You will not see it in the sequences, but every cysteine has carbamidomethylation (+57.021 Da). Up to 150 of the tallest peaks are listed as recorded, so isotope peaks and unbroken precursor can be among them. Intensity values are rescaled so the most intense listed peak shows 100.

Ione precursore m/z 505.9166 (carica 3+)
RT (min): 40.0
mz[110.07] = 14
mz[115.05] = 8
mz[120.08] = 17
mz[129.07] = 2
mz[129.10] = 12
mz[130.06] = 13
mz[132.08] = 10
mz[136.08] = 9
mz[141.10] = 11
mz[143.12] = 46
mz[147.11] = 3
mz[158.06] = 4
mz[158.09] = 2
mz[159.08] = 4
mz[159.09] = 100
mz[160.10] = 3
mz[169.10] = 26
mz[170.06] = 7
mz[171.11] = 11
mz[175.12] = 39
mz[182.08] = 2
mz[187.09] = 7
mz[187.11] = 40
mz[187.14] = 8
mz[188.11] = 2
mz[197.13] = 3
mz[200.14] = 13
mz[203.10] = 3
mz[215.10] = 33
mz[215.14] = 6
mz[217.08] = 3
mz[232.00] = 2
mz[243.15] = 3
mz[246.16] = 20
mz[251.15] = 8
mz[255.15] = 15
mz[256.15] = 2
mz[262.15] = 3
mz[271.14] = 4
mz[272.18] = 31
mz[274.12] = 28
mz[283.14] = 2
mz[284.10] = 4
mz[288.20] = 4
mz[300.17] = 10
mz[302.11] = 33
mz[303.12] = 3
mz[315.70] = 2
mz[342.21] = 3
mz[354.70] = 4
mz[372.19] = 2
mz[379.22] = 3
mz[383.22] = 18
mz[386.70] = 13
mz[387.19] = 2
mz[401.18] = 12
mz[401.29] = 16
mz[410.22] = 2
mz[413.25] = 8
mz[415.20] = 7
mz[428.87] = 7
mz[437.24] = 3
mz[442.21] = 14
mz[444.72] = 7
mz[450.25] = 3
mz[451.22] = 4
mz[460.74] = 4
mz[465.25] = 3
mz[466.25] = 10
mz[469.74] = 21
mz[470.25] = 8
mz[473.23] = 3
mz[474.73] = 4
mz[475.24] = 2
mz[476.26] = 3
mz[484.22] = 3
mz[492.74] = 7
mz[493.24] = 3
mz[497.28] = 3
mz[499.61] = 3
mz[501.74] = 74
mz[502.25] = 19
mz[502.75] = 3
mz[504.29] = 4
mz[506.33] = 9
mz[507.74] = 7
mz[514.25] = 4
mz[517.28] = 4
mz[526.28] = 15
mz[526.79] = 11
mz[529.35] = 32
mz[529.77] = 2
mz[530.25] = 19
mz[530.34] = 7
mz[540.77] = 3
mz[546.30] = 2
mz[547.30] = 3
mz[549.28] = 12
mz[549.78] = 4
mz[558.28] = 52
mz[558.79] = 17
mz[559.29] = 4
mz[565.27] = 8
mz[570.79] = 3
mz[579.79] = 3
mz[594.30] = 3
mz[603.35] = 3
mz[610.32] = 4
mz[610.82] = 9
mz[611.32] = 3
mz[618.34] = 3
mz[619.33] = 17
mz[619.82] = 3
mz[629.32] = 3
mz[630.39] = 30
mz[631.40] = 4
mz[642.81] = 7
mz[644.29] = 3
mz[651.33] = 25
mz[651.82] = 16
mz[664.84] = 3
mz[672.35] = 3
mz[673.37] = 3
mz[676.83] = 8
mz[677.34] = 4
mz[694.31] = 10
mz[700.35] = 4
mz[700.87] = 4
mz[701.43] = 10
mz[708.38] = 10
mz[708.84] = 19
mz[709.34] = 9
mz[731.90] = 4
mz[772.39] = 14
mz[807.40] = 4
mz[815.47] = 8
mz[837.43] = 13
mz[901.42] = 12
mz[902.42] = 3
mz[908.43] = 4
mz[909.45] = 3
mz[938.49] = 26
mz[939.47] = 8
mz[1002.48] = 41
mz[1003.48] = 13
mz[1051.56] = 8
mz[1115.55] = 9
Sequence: VDWLTEK(+114.04)M(+15.99)HAR (99%)
Molecular formula: C65H102N20O20S; Error: -1.3 ppm; Intensity explained: 62%; Bond coverage: 10 of 10; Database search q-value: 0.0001; Measured neutral mass: 1514.728 Da; Residues whose order the peaks leave open: none
Peaks accounted for:
- immonium H, 110.07
- y1-17, 158.09
- immonium W, 159.09
- immonium W M+1, 160.10
- y1, 175.12
- a2, 187.11
- internal LT-28, 187.14
- a2 M+1, 188.11
- internal LT-18, 197.13
- b2, 215.10
- internal LT, 215.14
- y2, 246.16
- internal WL-28, 272.18
- internal DW-28, 274.12
- internal WL, 300.17
- internal DW, 302.11
- internal DW M+1, 303.12
- y5-64^2+, 354.70
- internal EK(+114.04), 372.19
- y3, 383.22
- y5^2+, 386.70
- b3, 401.18
- internal DWL, 415.20
- y6-18^2+, 442.21
- y6^2+, 451.22
- y4-64, 466.25
- y7-64^2+, 469.74
- y7-64^2+ M+1, 470.25
- internal TEK(+114.04), 473.23
- y7-18^2+, 492.74
- y7^2+, 501.74
- y7^2+ M+1, 502.25
- y7^2+ M+2, 502.75
- y8-64^2+, 526.28
- y8-64^2+ M+1, 526.79
- y4, 530.25
- y8-18^2+, 549.28
- y8-18^2+ M+1, 549.78
- y8^2+, 558.28
- y8^2+ M+1, 558.79
- y8^2+ M+2, 559.29
- y9-64^2+, 619.33
- y9-64^2+ M+1, 619.82
- y9-17^2+, 642.81
- y9^2+, 651.33
- y9^2+ M+1, 651.82
- y10-64^2+, 676.83
- y10-64^2+ M+1, 677.34
- y10^2+, 708.84
- y10^2+ M+1, 709.34
- y5, 772.39
- y6, 901.42
- y7-64, 938.49
- y7, 1002.48
- y7 M+1, 1003.48
- y8-64, 1051.56
- y8, 1115.55

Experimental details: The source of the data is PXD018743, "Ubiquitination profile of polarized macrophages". The sample material stems from Mus musculus. Sample conditions: material: macrophages; treatment: interleukin-4; extract: K-ε-GG ubiquitin remnant peptide enrichment. Proteins were digested with trypsin. MS/MS on Q Exactive, fragmentation by HCD.